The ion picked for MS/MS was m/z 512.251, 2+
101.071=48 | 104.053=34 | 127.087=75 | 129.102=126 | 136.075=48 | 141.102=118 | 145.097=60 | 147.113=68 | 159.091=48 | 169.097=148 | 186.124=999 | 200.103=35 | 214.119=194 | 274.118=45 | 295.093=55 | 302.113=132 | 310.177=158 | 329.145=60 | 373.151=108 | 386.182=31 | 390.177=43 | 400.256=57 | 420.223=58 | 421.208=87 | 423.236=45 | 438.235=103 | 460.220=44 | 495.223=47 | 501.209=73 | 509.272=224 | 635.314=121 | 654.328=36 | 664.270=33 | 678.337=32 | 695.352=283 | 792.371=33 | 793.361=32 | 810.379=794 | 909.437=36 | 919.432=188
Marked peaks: y1 at 147.113 | y2 at 310.177 | y3 at 438.235 | y4 at 509.272 | y5 at 695.352 | y6 at 810.379 | b2 at 214.119 | b3 at 329.145 | y1-H2O at 129.102 | y3-H2O at 420.223 | y3-NH3 at 421.208 | y6-H2O at 792.371 | a2 at 186.124 | AQ internal at 200.103 | DW-CO internal at 274.118 | DW internal at 302.113 | DWA internal at 373.151 | WAQ internal at 386.182 | DWAQ internal at 501.209 | imm(Q) at 101.071 | imm(Y) at 136.075 | imm(W) at 159.091
Top hit: NVDWAQYK (confidence 99%)
Modified residues: none
Formula: C47H66N12O14
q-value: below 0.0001
Protein match: Succinate CoA transferase (Amuc_0206, B2UMA1)
Protein positions: 491-498
Precursor neutral mass: 1022.487 Da

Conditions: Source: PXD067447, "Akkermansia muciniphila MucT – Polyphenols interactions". This one is from Akkermansia muciniphila ATCC BAA-835. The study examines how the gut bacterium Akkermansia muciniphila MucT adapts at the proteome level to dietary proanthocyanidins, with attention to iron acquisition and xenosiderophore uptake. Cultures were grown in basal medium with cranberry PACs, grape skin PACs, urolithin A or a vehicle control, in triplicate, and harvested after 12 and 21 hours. Sample conditions: strain: MucT (ATCC BAA-835); material: cells; medium: basal medium; treatment: vehicle control; time: 21 h. Peptides were produced with trypsin as the protease. The instrument was Orbitrap Exploris 480, and the fragmentation method was HCD.